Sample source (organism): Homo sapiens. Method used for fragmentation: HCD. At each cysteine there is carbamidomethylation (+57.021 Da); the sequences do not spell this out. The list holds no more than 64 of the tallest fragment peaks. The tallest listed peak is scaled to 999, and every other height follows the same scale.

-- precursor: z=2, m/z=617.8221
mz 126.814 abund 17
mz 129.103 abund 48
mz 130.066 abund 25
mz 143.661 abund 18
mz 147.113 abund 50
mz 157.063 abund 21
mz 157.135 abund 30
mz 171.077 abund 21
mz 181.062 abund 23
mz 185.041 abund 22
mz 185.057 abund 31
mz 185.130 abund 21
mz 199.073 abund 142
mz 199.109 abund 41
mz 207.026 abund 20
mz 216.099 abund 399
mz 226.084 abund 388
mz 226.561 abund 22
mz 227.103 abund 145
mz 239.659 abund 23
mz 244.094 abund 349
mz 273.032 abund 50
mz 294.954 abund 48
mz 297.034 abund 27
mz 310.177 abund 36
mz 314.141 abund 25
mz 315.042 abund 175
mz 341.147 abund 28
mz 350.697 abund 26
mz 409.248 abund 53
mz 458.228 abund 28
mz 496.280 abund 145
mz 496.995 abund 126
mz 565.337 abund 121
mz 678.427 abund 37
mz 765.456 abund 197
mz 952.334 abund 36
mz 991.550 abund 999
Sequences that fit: {"NEPESLGVVYK": "confident"}
Theoretical neutral mass: 1233.6241 Da
Intensity explained: 76%
Bond coverage: 8 of 10
Organism: Homo sapiens
Precursor neutral mass: 1233.630 Da
Residues the ladder does not order: N1-E2, G7-V8
Fragment assignments: y1-H2O (129.103), y1 (147.113), int. EP-CO (199.109), a2 (216.099), b2-H2O (226.084), int. EP (227.103), b2 (244.094), y2 (310.177), b3 (341.147), y3 (409.248), y9++ (496.280), y5 (565.337), y6 (678.427), y7 (765.456), y9 (991.550)